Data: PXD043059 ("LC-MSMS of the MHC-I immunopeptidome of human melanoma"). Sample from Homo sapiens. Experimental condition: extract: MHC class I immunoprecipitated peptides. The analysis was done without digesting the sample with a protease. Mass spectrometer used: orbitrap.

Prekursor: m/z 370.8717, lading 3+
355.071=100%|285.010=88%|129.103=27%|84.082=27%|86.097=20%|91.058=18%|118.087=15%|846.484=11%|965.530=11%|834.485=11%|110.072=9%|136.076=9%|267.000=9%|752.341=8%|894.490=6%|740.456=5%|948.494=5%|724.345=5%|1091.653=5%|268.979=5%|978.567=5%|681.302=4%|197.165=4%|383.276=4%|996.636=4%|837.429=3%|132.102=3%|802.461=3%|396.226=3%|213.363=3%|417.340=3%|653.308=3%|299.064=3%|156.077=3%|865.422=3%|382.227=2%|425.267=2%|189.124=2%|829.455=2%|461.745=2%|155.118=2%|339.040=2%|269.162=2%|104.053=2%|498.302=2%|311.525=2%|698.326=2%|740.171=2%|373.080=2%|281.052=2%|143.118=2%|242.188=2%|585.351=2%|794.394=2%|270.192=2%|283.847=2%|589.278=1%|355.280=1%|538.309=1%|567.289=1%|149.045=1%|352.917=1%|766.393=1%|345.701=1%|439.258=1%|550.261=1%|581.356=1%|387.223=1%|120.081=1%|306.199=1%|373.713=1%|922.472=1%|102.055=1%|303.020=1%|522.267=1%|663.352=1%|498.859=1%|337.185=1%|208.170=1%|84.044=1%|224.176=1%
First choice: KIYERTMAV, good
Chemical formula: C49H83N13O14S; Calculated mass: 1109.5903 Da; Precursor mass error: +2.7 ppm; Matched intensity: 17%; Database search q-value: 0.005; Protein match: NADH dehydrogenase [ubiquinone] 1 beta subcomplex subunit 5, mitochondrial (NDUFB5, O43674)
Interpreted peaks: imm. E-H2O = 84.044, imm. K-NH3 = 84.082, imm. L/I = 86.097, imm. E = 102.055, imm. M = 104.053, y1 = 118.087, imm. Y = 136.076, y2 = 189.124, b2-H2O = 224.176, b2 = 242.188, b5-NH3²⁺ = 337.185, b5²⁺ = 345.701, b6-H2O²⁺ = 387.223, b6²⁺ = 396.226, b7²⁺ = 461.745